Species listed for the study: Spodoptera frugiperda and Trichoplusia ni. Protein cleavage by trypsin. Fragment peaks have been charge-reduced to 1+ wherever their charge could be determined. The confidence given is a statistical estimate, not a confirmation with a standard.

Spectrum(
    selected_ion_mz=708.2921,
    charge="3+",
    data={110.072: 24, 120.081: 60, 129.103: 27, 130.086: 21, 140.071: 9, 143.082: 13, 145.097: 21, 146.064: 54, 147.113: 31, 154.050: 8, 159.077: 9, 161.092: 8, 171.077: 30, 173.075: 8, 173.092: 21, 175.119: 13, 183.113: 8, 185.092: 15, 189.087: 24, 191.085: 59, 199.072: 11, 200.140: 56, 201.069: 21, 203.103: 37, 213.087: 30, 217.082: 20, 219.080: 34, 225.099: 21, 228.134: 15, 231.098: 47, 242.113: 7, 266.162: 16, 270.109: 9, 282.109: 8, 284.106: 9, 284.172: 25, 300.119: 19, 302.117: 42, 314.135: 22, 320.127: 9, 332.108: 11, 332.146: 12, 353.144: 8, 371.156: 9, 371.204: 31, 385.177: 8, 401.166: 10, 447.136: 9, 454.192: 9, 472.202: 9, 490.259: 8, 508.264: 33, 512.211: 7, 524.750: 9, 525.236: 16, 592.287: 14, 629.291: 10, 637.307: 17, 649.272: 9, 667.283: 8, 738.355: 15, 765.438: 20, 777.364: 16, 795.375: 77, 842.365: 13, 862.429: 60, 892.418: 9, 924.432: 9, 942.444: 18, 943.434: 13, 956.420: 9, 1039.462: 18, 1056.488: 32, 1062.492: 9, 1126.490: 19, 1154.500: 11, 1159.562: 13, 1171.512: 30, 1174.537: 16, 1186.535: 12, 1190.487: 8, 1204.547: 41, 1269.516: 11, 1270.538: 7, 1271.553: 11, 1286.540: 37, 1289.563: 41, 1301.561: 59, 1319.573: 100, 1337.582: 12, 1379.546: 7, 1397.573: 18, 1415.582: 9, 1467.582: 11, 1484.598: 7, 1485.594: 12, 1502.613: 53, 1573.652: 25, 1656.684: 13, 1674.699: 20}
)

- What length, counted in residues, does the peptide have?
  Residue count: 19.

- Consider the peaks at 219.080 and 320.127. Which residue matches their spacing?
  The separation is 101.047, consistent with threonine (T) at residue mass 101.048.

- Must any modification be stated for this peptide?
  None to report.

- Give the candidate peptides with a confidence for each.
  MSTETASEDDNFGTEHSHK
Reliability: 99%

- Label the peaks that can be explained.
  y7 = 795.375, F immonium = 120.081, a2 = 191.085, y13 = 1502.613, internal TE = 231.098, b3-H2O = 302.117, y11 = 1286.540, internal TE-CO = 203.103, b2 = 219.080, y4 = 508.264, y9 = 1056.488, y1 = 147.113, y3 = 371.204, internal ST-H2O = 171.077, y10 = 1171.512, internal TE-H2O = 213.087, y1-H2O = 129.103, y2 = 284.172, y14 = 1573.652, internal ST = 189.087, H immonium = 110.072, internal TET-H2O = 314.135, internal HS = 225.099, y1-NH3 = 130.086, b2-H2O = 201.069, internal TA-CO = 145.097, internal TA = 173.092, y15 = 1674.699, internal SE = 217.082, y12-H2O = 1397.573, y9-NH3 = 1039.462, y8 = 942.444, y5 = 637.307, y7-H2O = 777.364, y2-H2O = 266.162, y6 = 738.355, y8 M+1 = 943.434, y15-H2O = 1656.684, y13-NH3 = 1485.594, internal TET = 332.146, y11-NH3 = 1269.516, internal SE-H2O = 199.072, internal SED = 332.108, y11-NH3 M+2 = 1271.553, y12 = 1415.582, b3 = 320.127, internal AS = 159.077, internal SEDD = 447.136, y8-H2O = 924.432, internal ST-CO = 161.092, y4-H2O = 490.259, y11-NH3 M+1 = 1270.538, y13-H2O = 1484.598

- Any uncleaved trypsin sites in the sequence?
  It has none.

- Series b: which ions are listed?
  b2 and b3.

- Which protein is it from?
  LOW QUALITY PROTEIN: eIF-2-alpha kinase activator GCN1 (LOC118266886, A0A9R0EI93, Spodoptera frugiperda), residues 1842 to 1860 (shared; other genes: 2).